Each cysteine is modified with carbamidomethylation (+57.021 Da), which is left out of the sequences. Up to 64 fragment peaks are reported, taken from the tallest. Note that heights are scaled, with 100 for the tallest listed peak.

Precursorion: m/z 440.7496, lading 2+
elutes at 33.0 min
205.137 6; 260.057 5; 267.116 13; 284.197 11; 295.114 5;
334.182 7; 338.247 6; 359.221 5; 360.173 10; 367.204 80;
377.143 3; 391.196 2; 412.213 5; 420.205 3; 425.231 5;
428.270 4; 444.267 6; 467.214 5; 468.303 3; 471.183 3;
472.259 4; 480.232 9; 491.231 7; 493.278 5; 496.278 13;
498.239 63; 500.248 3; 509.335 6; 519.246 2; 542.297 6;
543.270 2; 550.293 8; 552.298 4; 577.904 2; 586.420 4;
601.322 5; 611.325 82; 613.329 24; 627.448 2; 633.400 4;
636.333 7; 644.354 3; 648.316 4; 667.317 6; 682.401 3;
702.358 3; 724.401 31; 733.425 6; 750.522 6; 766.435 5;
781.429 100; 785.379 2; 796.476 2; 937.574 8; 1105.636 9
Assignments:
- y3 +YGK, 367.204
- y4 +M, 498.239
- y5 +L, 611.325
- y6 +I, 724.401
- y7 +G, 781.429
- y4-H2O, 480.232
- int. MY-CO, 267.116
- int. GIL, 284.197
- int. MY, 295.114
Sequence: VGILMYGK (confident, 99%)
Modifications: none
Molecular formula: C41H69N9O10S
Explained intensity: 62%
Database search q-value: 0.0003

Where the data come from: Sample: Flavobacterium johnsoniae. Cleaved with trypsin. Measurements were performed with timsTOF Pro as the instrument.